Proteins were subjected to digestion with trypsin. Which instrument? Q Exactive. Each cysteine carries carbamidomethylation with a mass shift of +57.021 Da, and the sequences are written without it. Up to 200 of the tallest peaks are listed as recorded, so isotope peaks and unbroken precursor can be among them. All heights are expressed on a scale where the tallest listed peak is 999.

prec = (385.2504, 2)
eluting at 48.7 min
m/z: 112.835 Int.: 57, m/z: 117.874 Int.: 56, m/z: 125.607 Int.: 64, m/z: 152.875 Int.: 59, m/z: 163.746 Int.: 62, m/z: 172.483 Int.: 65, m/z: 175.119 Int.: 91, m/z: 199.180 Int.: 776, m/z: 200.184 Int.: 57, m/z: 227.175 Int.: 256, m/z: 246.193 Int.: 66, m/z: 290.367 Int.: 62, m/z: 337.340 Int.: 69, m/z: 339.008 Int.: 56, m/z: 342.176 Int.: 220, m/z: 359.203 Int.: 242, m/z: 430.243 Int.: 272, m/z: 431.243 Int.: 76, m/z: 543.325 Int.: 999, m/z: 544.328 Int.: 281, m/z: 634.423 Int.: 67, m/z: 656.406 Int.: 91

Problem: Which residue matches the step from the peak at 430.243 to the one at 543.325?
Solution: Here the gap is 113.082, a match for leucine or isoleucine (L/I) with its residue mass of 113.084.

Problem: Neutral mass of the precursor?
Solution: Taking the proton mass 1.00728 off the m/z and then multiplying by 2 gives 768.486 Da.

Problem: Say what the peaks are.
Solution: y1 = 175.12, a2 = 199.18, a2 isotope = 200.18, b2 = 227.18, y3-NH3 = 342.18, y3 = 359.20, y4 = 430.24, y4 isotope = 431.24, y5 = 543.33, y5 isotope = 544.33, y6 = 656.41

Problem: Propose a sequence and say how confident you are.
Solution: IIIAPSR (confident)

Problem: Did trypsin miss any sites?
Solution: Missed sites: 0.

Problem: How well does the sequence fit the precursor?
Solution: From the calculated m/z, 385.2502, an error of +0.6 ppm follows.

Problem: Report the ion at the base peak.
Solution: The ion at m/z 543.325 is y5, corresponding to the last 5 residues (IAPSR), charge 1+.